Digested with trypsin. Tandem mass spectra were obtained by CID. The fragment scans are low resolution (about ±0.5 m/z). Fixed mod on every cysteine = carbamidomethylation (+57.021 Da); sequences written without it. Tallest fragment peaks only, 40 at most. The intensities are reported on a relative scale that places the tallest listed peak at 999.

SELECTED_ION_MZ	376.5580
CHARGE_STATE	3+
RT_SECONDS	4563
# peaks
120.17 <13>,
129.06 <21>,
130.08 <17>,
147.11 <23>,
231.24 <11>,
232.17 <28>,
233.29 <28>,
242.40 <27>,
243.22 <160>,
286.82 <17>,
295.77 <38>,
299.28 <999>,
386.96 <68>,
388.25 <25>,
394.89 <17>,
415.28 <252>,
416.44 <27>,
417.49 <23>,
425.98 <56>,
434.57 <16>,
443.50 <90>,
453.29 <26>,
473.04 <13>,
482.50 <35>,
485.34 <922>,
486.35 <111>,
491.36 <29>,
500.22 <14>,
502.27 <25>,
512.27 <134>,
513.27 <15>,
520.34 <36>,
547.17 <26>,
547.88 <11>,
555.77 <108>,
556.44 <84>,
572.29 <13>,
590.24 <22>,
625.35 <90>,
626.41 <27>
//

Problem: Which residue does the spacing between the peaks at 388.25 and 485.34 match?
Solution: The match is proline (P): gap 97.09, residue mass 97.05.

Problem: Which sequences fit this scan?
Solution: EFRPLPQLK (99%)

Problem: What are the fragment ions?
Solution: 299.28 [y5^2+]; 485.34 [y4]; 415.28 [b3-H2O]; 243.22 [y4^2+ or y2-NH3]; 512.27 [b4-H2O]; 486.35 [y4 isotope]; 625.35 [b5-H2O]; 416.44 [b3-H2O isotope]; 626.41 [b5-H2O isotope]; 388.25 [y3]; 147.11 [y1]; 129.06 [y1-H2O]; 513.27 [b4-H2O isotope]

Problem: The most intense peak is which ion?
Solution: The ion y5^2+ accounts for m/z 299.28: the last 5 residues (LPQLK), charge 2+.

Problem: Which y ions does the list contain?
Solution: y1, y3, y4 and y5.

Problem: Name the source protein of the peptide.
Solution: Thymidylate synthase (thyA, Q6MID2, Bdellovibrio bacteriovorus), residues 223 to 231.